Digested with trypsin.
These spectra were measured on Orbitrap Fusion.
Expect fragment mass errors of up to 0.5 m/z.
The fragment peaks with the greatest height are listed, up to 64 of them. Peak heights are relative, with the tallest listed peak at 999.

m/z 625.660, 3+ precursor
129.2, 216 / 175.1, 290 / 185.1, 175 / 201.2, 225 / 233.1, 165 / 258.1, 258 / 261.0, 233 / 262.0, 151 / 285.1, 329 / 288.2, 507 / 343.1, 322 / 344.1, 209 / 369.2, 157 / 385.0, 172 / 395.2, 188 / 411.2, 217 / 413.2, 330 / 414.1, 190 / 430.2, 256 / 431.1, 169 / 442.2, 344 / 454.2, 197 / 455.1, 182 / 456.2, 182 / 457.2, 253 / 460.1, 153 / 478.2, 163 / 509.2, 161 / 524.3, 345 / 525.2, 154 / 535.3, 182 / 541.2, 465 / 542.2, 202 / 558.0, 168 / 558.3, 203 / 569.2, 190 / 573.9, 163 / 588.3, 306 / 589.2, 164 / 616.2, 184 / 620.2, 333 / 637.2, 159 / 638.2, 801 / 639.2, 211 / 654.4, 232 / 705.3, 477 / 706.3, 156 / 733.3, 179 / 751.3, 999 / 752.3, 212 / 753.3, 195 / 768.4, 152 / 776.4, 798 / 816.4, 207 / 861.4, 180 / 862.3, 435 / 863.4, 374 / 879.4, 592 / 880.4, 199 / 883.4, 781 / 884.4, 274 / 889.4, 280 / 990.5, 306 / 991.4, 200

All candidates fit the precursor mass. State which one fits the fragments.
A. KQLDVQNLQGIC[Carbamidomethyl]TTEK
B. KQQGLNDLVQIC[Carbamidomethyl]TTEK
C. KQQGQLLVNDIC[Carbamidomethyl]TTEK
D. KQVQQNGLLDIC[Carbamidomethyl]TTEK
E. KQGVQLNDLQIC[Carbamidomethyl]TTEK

(E)
Tally of matched b and y ions: 7 for A, 7 for B, 6 for C, 4 for D and 12 for E.

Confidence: almost certain
Fragment assignments: b2^2+ at 129.2; y2-H2O at 258.1; b4-H2O at 395.2; b4 at 413.2; b8^2+ at 442.2; y4 at 478.2; b5-NH3 at 524.3; b5-NH3 M+1 at 525.2; b5 at 541.2; b5 M+1 at 542.2; y5 at 638.2; y5 M+1 at 639.2; b6 at 654.4; y6-H2O at 733.3; y6 at 751.3; y6 M+1 at 752.3; b7 at 768.4; y7-H2O at 861.4; y7 at 879.4; y7 M+1 at 880.4; b8 at 883.4; b8 M+1 at 884.4